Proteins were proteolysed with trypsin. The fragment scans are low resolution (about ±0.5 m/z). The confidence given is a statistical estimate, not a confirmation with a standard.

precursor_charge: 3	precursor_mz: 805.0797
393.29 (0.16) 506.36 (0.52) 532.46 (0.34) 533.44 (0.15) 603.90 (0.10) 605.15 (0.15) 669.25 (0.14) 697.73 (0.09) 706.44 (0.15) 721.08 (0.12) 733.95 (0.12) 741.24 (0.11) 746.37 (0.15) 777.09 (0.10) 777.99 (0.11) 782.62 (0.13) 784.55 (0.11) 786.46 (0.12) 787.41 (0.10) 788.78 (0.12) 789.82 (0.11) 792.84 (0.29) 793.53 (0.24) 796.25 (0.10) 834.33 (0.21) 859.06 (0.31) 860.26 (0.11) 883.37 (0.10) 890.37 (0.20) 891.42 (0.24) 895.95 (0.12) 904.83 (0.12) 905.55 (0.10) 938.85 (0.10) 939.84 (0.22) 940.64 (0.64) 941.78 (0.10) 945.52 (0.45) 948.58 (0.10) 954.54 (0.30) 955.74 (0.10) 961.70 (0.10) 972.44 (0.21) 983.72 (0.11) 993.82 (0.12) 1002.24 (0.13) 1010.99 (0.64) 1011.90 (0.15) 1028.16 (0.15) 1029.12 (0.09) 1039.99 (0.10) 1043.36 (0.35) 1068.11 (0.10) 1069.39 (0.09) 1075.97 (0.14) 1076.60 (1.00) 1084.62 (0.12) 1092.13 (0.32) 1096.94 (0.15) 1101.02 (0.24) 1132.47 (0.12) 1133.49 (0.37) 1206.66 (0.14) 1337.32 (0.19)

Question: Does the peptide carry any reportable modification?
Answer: The answer is no.

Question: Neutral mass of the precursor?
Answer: Multiplying (m/z − 1.00728) by 3 gives a neutral mass of 2412.217 Da.

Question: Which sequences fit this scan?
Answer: IVDFEAALLAYMGANQTVLMDK
Assignment confidence: 99%

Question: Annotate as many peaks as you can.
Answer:
ion	m/z
y10 or b20(2+)	1076.60
b19(2+)	1010.99
y4	506.36
b18-H2O(2+)	945.52
y19(2+) or b10	1043.36
y20-H2O(2+)	1092.13
b18(2+)	954.54
y20(2+)	1101.02
b9	972.44
y7	834.33
y3	393.29
b7	746.37
y6	706.44
y5	605.15
b11	1206.66
b12(2+)	669.25
b17(2+)	904.83
y14(2+)	777.99
b11(2+)	603.90
y17(2+)	905.55
y8	948.58
b13(2+)	697.73

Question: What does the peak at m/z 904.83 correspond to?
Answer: The peak at m/z 904.83 is the ion b17(2+), which here means the first 17 residues (IVDFEAALLAYMGANQT), charge 2+.

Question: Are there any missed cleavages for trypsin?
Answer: Zero missed sites.